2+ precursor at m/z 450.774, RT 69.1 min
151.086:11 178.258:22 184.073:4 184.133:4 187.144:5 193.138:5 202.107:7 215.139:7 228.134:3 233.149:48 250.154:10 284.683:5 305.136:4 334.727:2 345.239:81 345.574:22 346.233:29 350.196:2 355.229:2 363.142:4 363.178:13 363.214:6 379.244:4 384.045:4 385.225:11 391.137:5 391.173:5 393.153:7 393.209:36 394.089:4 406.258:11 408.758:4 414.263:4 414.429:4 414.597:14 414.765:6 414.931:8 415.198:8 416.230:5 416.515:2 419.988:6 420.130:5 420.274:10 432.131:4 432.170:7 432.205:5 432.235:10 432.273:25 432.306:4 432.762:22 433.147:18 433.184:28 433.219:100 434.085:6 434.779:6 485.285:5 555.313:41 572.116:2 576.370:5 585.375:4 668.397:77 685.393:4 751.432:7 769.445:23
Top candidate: IVDQVITI
Certainty: 45%
Alternatives: VQVEVITI (10%)
Annotated peaks, taking the likeliest candidate:
| m/z | ion |
|---|---|
| 215.139 | y2-H2O |
| 233.149 | y2 |
| 346.233 | y3 |
| 555.313 | b5 |
| 668.397 | b6 |
| 751.432 | b7-H2O |
| 769.445 | b7 |

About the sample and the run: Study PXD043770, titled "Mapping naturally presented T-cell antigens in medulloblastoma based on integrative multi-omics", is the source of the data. The origin of the sample is Homo sapiens. The sample: material: brain tumor tissue; clinical group: medulloblastoma; extract: HLA class I immunoprecipitation (W6/32). Sample preparation did not include digestion with a protease. For these measurements the instrument was Orbitrap Fusion Lumos and fragmentation was done by CID.